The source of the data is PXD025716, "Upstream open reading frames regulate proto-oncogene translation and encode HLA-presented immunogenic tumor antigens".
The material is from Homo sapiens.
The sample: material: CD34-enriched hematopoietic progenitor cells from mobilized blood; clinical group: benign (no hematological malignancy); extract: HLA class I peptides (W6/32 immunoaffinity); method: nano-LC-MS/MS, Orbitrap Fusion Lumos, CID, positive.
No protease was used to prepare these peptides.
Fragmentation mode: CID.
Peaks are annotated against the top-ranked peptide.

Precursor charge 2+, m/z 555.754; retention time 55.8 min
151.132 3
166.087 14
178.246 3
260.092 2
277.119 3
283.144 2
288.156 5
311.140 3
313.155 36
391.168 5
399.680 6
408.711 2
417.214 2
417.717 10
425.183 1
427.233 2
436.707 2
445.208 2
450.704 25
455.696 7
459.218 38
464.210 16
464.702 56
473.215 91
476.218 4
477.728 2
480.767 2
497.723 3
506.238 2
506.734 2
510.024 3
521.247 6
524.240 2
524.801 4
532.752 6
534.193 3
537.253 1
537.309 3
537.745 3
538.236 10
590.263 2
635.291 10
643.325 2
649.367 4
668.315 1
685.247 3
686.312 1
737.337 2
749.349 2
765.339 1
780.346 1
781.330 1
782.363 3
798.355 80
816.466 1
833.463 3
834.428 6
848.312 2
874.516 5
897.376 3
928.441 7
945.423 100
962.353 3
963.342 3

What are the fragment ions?
166.087 is y1; 313.155 is y2; 476.218 is y3; 590.263 is y4; 897.376 is y7; 521.247 is b5; 635.291 is b6; 798.355 is b7; 399.680 is b7^2; 945.423 is b8; 473.215 is b8^2; 780.346 is b7-H2O; 781.330 is b7-NH3; 391.168 is b7-NH3^2; 464.210 is b8-H2O^2; 464.702 is b8-NH3^2; 283.144 is internal-YF-CO; 311.140 is internal-YF; 425.183 is internal-NYF

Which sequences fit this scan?
GRSGYNYFF [almost certain]

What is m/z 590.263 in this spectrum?
The signal at m/z 590.263 corresponds to y4, namely the last 4 residues (NYFF), charge 1+.